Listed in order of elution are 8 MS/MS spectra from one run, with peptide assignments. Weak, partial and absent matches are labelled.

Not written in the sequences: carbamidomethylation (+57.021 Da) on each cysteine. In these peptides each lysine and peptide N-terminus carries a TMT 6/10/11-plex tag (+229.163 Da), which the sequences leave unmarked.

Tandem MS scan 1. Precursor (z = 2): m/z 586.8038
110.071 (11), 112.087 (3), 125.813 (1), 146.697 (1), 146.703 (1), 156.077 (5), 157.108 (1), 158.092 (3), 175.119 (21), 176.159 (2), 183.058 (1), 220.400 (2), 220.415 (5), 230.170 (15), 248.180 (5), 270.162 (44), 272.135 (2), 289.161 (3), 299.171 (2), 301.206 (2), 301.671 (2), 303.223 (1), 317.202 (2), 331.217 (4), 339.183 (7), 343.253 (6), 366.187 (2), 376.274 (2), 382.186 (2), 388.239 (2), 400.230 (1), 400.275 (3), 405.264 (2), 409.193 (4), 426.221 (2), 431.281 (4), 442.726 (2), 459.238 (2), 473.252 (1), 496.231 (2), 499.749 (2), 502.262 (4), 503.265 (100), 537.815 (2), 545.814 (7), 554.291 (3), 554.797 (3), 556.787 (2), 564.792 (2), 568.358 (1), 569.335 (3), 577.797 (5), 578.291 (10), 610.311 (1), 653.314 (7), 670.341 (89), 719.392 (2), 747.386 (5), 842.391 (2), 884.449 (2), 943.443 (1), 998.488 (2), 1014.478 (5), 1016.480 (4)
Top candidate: TGDPFHNR - 99%
Formula: C48[13C]4H78N15[15N]O15; Calculated monoisotopic mass: 1171.5937 Da; Error: -0.6 ppm
Peaks accounted for:
110.071 11 imm(H)
112.087 3 imm(R-NH3)
125.813 1 ?
146.697 1 ?
146.703 1 ?
156.077 5 ?
157.108 1 y1-H2O
158.092 3 y1-NH3
175.119 21 y1
176.159 2 ?
183.058 1 ?
220.400 2 ?
220.415 5 ?
230.170 15 whole tag
248.180 5 ?
270.162 44 ?
272.135 2 y2-NH3
289.161 3 y2
299.171 2 ?
301.206 2 ?
301.671 2 ?
303.223 1 a1
317.202 2 ?
331.217 4 b1
339.183 7 ?
343.253 6 ?
366.187 2 ?
376.274 2 ?
382.186 2 int PFH
388.239 2 b2
400.230 1 ?
400.275 3 ?
405.264 2 ?
409.193 4 y3-NH3
426.221 2 y3
431.281 4 ?
442.726 2 b6 2+
459.238 2 ?
473.252 1 ?
496.231 2 int PFHN
499.749 2 b7 2+
502.262 4 ?
503.265 100 b3
537.815 2 ?
545.814 7 ?
554.291 3 ?
554.797 3 ?
556.787 2 ?
564.792 2 ?
568.358 1 ?
569.335 3 ?
577.797 5 parent-H2O 2+
578.291 10 parent-NH3 2+
610.311 1 ?
653.314 7 y5-NH3
670.341 89 y5
719.392 2 a5
747.386 5 b5
842.391 2 y7
884.449 2 b6
943.443 1 ?
998.488 2 b7
1014.478 5 ?
1016.480 4 ?

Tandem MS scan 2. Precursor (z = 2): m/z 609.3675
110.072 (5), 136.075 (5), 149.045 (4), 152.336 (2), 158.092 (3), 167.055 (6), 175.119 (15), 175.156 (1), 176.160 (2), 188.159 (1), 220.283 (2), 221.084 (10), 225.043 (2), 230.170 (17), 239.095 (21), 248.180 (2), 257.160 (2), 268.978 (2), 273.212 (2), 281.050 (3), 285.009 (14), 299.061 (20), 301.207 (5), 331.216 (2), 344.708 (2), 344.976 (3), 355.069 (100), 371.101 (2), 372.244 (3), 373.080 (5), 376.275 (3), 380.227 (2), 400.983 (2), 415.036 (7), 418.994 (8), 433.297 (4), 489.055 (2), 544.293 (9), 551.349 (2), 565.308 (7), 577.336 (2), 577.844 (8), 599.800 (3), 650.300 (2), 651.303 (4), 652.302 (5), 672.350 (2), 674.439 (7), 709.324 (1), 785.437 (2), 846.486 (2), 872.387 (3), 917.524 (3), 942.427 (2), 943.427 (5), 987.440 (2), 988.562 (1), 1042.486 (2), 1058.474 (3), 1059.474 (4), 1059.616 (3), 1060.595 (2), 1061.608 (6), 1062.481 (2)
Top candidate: AAGDQLGK - 90%
Formula: C47[13C]8H94N12[15N]2O16; Calculated monoisotopic mass: 1216.7181 Da; Error: +1.9 ppm
Peaks accounted for:
110.072 5 ?
136.075 5 ?
149.045 4 ?
152.336 2 ?
158.092 3 ?
167.055 6 ?
175.119 15 ?
175.156 1 ?
176.160 2 ?
188.159 1 ?
220.283 2 ?
221.084 10 ?
225.043 2 ?
230.170 17 whole tag
239.095 21 ?
248.180 2 ?
257.160 2 ?
268.978 2 ?
273.212 2 a1
281.050 3 ?
285.009 14 ?
299.061 20 ?
301.207 5 b1
331.216 2 ?
344.708 2 ?
344.976 3 ?
355.069 100 ?
371.101 2 ?
372.244 3 b2
373.080 5 ?
376.275 3 y1
380.227 2 ?
400.983 2 ?
415.036 7 ?
418.994 8 ?
433.297 4 y2
489.055 2 ?
544.293 9 b4
551.349 2 ?
565.308 7 ?
577.336 2 ?
577.844 8 ?
599.800 3 ?
650.300 2 ?
651.303 4 ?
652.302 5 ?
672.350 2 b5
674.439 7 y4
709.324 1 ?
785.437 2 b6
846.486 2 y6
872.387 3 ?
917.524 3 y7
942.427 2 ?
943.427 5 ?
987.440 2 ?
988.562 1 ?
1042.486 2 ?
1058.474 3 ?
1059.474 4 ?
1059.616 3 ?
1060.595 2 ?
1061.608 6 ?
1062.481 2 ?

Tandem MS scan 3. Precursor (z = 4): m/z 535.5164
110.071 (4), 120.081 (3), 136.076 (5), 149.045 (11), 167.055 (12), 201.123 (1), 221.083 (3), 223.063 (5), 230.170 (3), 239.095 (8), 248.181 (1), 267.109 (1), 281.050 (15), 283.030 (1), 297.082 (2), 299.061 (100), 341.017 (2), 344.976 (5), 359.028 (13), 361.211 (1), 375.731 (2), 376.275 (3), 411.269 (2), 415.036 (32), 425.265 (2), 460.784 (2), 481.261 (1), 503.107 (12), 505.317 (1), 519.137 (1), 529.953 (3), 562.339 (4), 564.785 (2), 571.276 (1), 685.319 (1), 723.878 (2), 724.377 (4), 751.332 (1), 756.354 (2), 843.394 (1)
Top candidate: MM[Oxidation]QDFIHEHYGEK - 80%; alternatively M[Oxidation]MQDFIHEHYGEK - 10%
The peaks do not settle the modification site.
Peaks accounted for, assuming the first:
110.071 4 imm(H)
120.081 3 imm(F)
136.076 5 imm(Y)
149.045 11 ?
167.055 12 ?
201.123 1 ?
221.083 3 ?
223.063 5 ?
230.170 3 whole tag
239.095 8 ?
248.181 1 ?
267.109 1 ?
281.050 15 ?
283.030 1 ?
297.082 2 ?
299.061 100 ?
341.017 2 ?
344.976 5 ?
359.028 13 ?
361.211 1 b1
375.731 2 ?
376.275 3 y1
411.269 2 ?
415.036 32 ?
425.265 2 ?
460.784 2 ?
481.261 1 ?
503.107 12 ?
505.317 1 y2
519.137 1 ?
529.953 3 ?
562.339 4 y3
564.785 2 y7 2+
571.276 1 ?
685.319 1 ?
723.878 2 ?
724.377 4 ?
751.332 1 b4
756.354 2 ?
843.394 1 ?

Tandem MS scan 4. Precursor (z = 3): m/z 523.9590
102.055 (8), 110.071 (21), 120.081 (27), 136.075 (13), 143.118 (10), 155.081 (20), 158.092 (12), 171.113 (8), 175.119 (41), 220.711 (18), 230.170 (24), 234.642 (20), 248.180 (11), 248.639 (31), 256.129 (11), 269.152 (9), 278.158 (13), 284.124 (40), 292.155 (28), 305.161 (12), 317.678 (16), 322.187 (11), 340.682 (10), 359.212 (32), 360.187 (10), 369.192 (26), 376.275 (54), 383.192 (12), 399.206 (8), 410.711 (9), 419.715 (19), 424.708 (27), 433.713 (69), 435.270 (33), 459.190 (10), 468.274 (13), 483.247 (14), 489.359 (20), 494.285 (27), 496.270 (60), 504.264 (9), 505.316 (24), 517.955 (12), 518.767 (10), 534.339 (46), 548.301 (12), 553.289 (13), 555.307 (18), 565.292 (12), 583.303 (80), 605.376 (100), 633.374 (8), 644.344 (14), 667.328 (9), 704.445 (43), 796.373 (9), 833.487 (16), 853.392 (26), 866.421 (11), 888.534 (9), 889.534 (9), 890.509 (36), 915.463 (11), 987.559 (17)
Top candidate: EHSPGEVAVLFR - 99%
Formula: C68[13C]4H113N18[15N]O20; Calculated monoisotopic mass: 1568.8514 Da; Error: +2.4 ppm
Peaks accounted for:
102.055 8 imm(E)
110.071 21 imm(H)
120.081 27 imm(F)
136.075 13 ?
143.118 10 int VA-CO
155.081 20 int PG
158.092 12 y1-NH3
171.113 8 int VA
175.119 41 y1
220.711 18 ?
230.170 24 whole tag
234.642 20 ?
248.180 11 ?
248.639 31 b2 2+
256.129 11 ?
269.152 9 ?
278.158 13 ?
284.124 40 int PGE
292.155 28 b3 2+
305.161 12 y2-NH3
317.678 16 ?
322.187 11 y2
340.682 10 b4 2+
359.212 32 b1
360.187 10 b5-H2O 2+
369.192 26 b5 2+
376.275 54 ?
383.192 12 int PGEV
399.206 8 ?
410.711 9 ?
419.715 19 ?
424.708 27 b6-H2O 2+
433.713 69 b6 2+
435.270 33 y3
459.190 10 ?
468.274 13 a2
483.247 14 b7 2+
489.359 20 ?
494.285 27 y9 2+
496.270 60 b2
504.264 9 ?
505.316 24 ?
517.955 12 parent-H2O 3+
518.767 10 b8 2+
534.339 46 y4
548.301 12 ?
553.289 13 ?
555.307 18 a3
565.292 12 b3-H2O
583.303 80 b3
605.376 100 y5
633.374 8 ?
644.344 14 ?
667.328 9 ?
704.445 43 y6
796.373 9 ?
833.487 16 y7
853.392 26 ?
866.421 11 b6
888.534 9 ?
889.534 9 ?
890.509 36 y8
915.463 11 ?
987.559 17 y9

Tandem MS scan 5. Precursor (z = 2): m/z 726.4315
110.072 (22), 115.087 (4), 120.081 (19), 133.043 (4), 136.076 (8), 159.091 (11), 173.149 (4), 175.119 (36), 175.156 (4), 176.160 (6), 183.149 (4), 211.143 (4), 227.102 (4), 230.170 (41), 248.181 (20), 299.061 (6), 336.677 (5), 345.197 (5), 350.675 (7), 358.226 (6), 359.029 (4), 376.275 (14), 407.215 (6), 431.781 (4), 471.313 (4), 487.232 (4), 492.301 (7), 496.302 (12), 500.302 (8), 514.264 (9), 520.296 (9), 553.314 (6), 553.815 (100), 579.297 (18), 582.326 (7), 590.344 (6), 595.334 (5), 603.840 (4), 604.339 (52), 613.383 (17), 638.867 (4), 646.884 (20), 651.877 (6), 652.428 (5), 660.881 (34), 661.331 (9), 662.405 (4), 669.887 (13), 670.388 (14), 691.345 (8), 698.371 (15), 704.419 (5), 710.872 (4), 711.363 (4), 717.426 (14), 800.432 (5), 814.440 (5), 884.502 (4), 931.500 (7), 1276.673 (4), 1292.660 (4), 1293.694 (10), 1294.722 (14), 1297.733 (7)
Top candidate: DQVIDYIK - 90%
Formula: C61[13C]8H112N12[15N]2O19; Calculated monoisotopic mass: 1450.8437 Da; Error: +3.2 ppm
Peaks accounted for:
110.072 22 ?
115.087 4 ?
120.081 19 ?
133.043 4 ?
136.076 8 imm(Y)
159.091 11 ?
173.149 4 ?
175.119 36 ?
175.156 4 ?
176.160 6 ?
183.149 4 ?
211.143 4 ?
227.102 4 ?
230.170 41 whole tag
248.181 20 ?
299.061 6 ?
336.677 5 ?
345.197 5 b1
350.675 7 ?
358.226 6 ?
359.029 4 ?
376.275 14 y1
407.215 6 ?
431.781 4 ?
471.313 4 ?
487.232 4 ?
492.301 7 ?
496.302 12 ?
500.302 8 ?
514.264 9 ?
520.296 9 ?
553.314 6 ?
553.815 100 ?
579.297 18 ?
582.326 7 ?
590.344 6 ?
595.334 5 ?
603.840 4 ?
604.339 52 ?
613.383 17 ?
638.867 4 ?
646.884 20 ?
651.877 6 ?
652.428 5 y3
660.881 34 ?
661.331 9 ?
662.405 4 ?
669.887 13 ?
670.388 14 ?
691.345 8 ?
698.371 15 ?
704.419 5 ?
710.872 4 ?
711.363 4 ?
717.426 14 parent-H2O 2+
800.432 5 b5
814.440 5 ?
884.502 4 ?
931.500 7 ?
1276.673 4 ?
1292.660 4 ?
1293.694 10 ?
1294.722 14 ?
1297.733 7 ?

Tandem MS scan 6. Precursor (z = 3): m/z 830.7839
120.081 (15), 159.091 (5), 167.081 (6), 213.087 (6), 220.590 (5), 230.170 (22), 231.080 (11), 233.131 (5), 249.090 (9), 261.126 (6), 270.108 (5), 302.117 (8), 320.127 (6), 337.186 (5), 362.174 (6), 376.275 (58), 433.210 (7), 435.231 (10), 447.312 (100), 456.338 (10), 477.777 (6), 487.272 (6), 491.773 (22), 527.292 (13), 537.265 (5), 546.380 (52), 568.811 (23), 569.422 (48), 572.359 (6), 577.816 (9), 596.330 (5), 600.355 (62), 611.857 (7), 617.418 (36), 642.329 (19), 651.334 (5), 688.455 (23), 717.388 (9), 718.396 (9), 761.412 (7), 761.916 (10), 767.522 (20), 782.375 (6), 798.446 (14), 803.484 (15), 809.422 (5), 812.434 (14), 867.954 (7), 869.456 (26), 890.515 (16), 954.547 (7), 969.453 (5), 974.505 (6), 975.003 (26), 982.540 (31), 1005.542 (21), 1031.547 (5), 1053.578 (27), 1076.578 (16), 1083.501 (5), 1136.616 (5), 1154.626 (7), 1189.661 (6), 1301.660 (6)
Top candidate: EAGLPDGIATM[Oxidation]LADSDAAVAK - 90%
Formula: C101[13C]8H182N24[15N]2O37S; Calculated monoisotopic mass: 2489.3089 Da; Error: +8.4 ppm
Peaks accounted for:
120.081 15 ?
159.091 5 ?
167.081 6 ?
213.087 6 int PD
220.590 5 ?
230.170 22 whole tag
231.080 11 int TM[Oxidation]-H2O
233.131 5 int M[Oxidation]L-CO
249.090 9 int TM[Oxidation]
261.126 6 int M[Oxidation]L
270.108 5 int PDG
302.117 8 int ATM[Oxidation]-H2O
320.127 6 int ATM[Oxidation]
337.186 5 ?
362.174 6 int TM[Oxidation]L
376.275 58 y1
433.210 7 int IATM[Oxidation]
435.231 10 ?
447.312 100 y2
456.338 10 ?
477.777 6 ?
487.272 6 b3
491.773 22 ?
527.292 13 ?
537.265 5 ?
546.380 52 y3
568.811 23 ?
569.422 48 ?
572.359 6 a4
577.816 9 ?
596.330 5 ?
600.355 62 b4
611.857 7 ?
617.418 36 y4
642.329 19 ?
651.334 5 ?
688.455 23 y5
717.388 9 ?
718.396 9 ?
761.412 7 ?
761.916 10 ?
767.522 20 ?
782.375 6 ?
798.446 14 ?
803.484 15 y6
809.422 5 ?
812.434 14 b6
867.954 7 ?
869.456 26 b7
890.515 16 y7
954.547 7 a8
969.453 5 ?
974.505 6 ?
975.003 26 ?
982.540 31 b8
1005.542 21 y8
1031.547 5 ?
1053.578 27 b9
1076.578 16 y9
1083.501 5 ?
1136.616 5 b10-H2O
1154.626 7 b10
1189.661 6 y10
1301.660 6 b11

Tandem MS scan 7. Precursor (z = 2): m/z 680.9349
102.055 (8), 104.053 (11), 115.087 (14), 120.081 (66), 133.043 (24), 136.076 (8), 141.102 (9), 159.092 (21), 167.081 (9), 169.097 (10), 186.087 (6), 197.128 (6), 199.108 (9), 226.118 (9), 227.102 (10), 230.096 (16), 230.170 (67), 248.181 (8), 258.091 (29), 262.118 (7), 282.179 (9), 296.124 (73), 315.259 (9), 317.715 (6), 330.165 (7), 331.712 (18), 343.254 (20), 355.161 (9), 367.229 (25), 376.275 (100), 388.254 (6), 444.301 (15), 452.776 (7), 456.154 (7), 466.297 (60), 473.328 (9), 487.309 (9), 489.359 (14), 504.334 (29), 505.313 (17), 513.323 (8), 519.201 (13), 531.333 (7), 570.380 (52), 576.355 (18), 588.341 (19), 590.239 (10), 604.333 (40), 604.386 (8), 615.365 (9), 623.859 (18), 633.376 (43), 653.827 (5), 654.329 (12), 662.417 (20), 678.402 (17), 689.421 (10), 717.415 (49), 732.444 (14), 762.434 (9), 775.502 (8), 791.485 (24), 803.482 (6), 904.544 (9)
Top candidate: LTSFLPPK - 99%
Formula: C60[13C]8H111N11[15N]2O15; Calculated monoisotopic mass: 1359.8532 Da; Error: +1.5 ppm
Peaks accounted for:
102.055 8 ?
104.053 11 ?
115.087 14 ?
120.081 66 imm(F)
133.043 24 ?
136.076 8 ?
141.102 9 ?
159.092 21 ?
167.081 9 ?
169.097 10 ?
186.087 6 ?
197.128 6 ?
199.108 9 ?
226.118 9 ?
227.102 10 ?
230.096 16 ?
230.170 67 whole tag
248.181 8 ?
258.091 29 ?
262.118 7 ?
282.179 9 ?
296.124 73 ?
315.259 9 a1
317.715 6 ?
330.165 7 ?
331.712 18 ?
343.254 20 b1
355.161 9 ?
367.229 25 ?
376.275 100 y1
388.254 6 ?
444.301 15 b2
452.776 7 ?
456.154 7 ?
466.297 60 ?
473.328 9 y2
487.309 9 ?
489.359 14 ?
504.334 29 ?
505.313 17 ?
513.323 8 b3-H2O
519.201 13 ?
531.333 7 b3
570.380 52 y3
576.355 18 ?
588.341 19 ?
590.239 10 ?
604.333 40 ?
604.386 8 ?
615.365 9 ?
623.859 18 ?
633.376 43 ?
653.827 5 ?
654.329 12 ?
662.417 20 ?
678.402 17 b4
689.421 10 ?
717.415 49 ?
732.444 14 ?
762.434 9 ?
775.502 8 ?
791.485 24 b5
803.482 6 ?
904.544 9 ?
Looks chimeric with: TLCIPCFNAVEQK [z=3] - y2 504.334, b3 604.333, y3 633.376, b4 717.415, y4 732.444, y5 803.482

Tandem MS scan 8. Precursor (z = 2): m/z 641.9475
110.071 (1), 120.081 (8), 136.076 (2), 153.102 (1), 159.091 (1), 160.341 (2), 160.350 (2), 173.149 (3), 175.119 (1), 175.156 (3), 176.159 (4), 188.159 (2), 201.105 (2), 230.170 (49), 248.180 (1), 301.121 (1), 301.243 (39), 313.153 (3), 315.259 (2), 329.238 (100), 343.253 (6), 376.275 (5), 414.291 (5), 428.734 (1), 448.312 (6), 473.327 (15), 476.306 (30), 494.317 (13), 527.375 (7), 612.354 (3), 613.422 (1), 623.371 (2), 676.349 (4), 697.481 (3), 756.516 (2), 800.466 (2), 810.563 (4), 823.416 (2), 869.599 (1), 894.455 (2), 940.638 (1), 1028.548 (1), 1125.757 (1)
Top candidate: IAIIGIPK - 90%
Formula: C56[13C]8H113N11[15N]2O13; Calculated monoisotopic mass: 1281.8790 Da; Error: +1.1 ppm
Peaks accounted for:
110.071 1 ?
120.081 8 ?
136.076 2 ?
153.102 1 ?
159.091 1 ?
160.341 2 ?
160.350 2 ?
173.149 3 ?
175.119 1 ?
175.156 3 ?
176.159 4 ?
188.159 2 ?
201.105 2 ?
230.170 49 whole tag
248.180 1 ?
301.121 1 ?
301.243 39 ?
313.153 3 ?
315.259 2 a1
329.238 100 ?
343.253 6 b1
376.275 5 y1
414.291 5 b2
428.734 1 ?
448.312 6 ?
473.327 15 y2
476.306 30 ?
494.317 13 ?
527.375 7 b3
612.354 3 ?
613.422 1 ?
623.371 2 ?
676.349 4 ?
697.481 3 b5
756.516 2 y5
800.466 2 ?
810.563 4 b6
823.416 2 ?
869.599 1 y6
894.455 2 ?
940.638 1 y7
1028.548 1 ?
1125.757 1 ?

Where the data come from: Organism: Oceanidesulfovibrio marinus. Proteins were subjected to digestion with trypsin. The mass spectrometer used was Q Exactive Plus, with HCD as the fragmentation method.